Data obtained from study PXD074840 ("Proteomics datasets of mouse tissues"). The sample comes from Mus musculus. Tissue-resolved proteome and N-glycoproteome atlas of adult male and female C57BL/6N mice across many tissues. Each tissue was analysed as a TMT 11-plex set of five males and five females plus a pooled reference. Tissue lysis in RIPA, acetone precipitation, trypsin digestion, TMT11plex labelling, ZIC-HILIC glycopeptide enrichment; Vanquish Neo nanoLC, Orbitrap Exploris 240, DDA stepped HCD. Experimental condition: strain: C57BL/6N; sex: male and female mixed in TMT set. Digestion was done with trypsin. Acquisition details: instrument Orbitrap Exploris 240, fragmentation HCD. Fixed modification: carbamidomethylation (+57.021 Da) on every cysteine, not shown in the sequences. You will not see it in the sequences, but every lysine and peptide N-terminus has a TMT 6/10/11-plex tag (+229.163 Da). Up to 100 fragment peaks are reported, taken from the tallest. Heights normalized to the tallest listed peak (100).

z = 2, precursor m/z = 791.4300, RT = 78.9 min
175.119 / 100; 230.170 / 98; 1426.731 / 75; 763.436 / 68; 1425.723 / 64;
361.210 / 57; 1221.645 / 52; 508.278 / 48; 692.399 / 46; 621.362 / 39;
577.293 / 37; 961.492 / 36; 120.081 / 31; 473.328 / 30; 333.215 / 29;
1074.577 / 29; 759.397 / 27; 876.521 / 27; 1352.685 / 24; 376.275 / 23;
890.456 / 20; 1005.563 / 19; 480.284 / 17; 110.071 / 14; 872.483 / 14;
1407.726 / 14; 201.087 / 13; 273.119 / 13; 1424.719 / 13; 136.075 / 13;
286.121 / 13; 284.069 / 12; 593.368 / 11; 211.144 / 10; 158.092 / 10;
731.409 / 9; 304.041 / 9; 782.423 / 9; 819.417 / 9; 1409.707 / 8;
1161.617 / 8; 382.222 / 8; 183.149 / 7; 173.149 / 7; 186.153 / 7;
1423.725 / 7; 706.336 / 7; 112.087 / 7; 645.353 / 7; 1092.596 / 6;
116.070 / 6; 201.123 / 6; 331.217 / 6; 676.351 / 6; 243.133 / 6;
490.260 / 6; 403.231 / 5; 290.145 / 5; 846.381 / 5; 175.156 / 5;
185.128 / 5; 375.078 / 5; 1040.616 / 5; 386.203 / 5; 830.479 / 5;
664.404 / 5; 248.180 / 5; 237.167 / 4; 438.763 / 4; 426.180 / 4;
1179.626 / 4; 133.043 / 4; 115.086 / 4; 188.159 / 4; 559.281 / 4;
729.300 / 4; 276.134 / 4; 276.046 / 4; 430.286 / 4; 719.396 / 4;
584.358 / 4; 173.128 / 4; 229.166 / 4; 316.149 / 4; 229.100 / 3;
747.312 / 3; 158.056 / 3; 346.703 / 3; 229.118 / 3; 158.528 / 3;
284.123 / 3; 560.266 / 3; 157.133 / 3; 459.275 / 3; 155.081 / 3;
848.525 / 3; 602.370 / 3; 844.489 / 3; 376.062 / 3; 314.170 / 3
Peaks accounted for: 175.119 [y1] | 290.145 [y2] | 403.231 [y3] | 490.260 [y4] | 577.293 [y5] | 706.336 [y6] | 819.417 [y7] | 890.456 [y8] | 961.492 [y9] | 1074.577 [y10] | 1221.645 [y11] | 361.210 [b1] | 508.278 [b2] | 621.362 [b3] | 692.399 [b4] | 763.436 [b5] | 876.521 [b6] | 1005.563 [b7] | 1092.596 [b8] | 1179.626 [b9] | 1407.726 [b11] | 158.092 [y1-17] | 273.119 [y2-17] | 386.203 [y3-17] | 559.281 [y5-18] | 560.266 [y5-17] | 1161.617 [b9-18] | 333.215 [a1] | 480.284 [a2] | 593.368 [a3] | 664.404 [a4] | 848.525 [a6] | 782.423 [prec-18^2+] | 157.133 [LA-28 internal] | 173.128 [SL-28 internal] | 185.128 [LA internal] | 201.123 [SL internal] | 229.118 [LD internal] | 243.133 [LE internal] | 314.170 [ALE internal] | 316.149 [SLD internal] | 112.087 [imm. R-17] | 120.081 [imm. F] | 230.170 [whole tag]
Assignment: MFLAALESSLDR
Estimated probability: 99%
Other possibilities: n/a
PTMs: only the fixed ones
Monoisotopic mass: 1580.8435 Da
Explained intensity: 63%
Source protein: Tripartite motif-containing protein 72 (Trim72, Q1XH17)
Position in protein: 181-192